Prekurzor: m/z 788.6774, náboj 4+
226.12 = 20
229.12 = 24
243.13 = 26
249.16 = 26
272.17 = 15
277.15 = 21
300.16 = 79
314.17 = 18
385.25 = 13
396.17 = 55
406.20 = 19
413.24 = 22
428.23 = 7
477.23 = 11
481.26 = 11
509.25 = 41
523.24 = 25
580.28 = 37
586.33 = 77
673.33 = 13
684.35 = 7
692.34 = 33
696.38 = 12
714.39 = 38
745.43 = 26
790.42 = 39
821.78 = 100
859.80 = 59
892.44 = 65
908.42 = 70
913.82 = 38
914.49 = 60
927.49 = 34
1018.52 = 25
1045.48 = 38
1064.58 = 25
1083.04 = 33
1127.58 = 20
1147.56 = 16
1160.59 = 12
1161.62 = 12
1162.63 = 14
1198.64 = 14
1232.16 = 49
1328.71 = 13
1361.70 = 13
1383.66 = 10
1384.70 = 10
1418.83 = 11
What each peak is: {"908.42": "y(9)", "1045.48": "y(10) +H", "523.24": "y(10)^2+", "1383.66": "y(13) +PQL", "692.34": "y(13)^2+", "1232.16": "y(23)^2+", "821.78": "y(23)^3+", "913.82": "y(25)^3+ +YL", "300.16": "b(3) +VAE", "413.24": "b(4) +L", "790.42": "y(15)-18^2+", "1018.52": "y(19)-17^2+", "1361.70": "y(25)-17^2+", "314.17": "internal AEL", "406.20": "internal ELY", "477.23": "internal AELY"}
Likeliest peptide: VAELYLPLLSLARDTLPQLHGFAEGSGQR
Reliability: 0.60
Competing matches: nothing close

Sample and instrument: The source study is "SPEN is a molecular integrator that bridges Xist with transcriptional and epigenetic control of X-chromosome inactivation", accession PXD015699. The sample comes from Mus musculus. Sample conditions: material: nuclear extract; extract: GFP-trap immunoprecipitate. Cleaved with trypsin. The peptide ions were fragmented by HCD; the mass spectrometer was Q Exactive HF-X.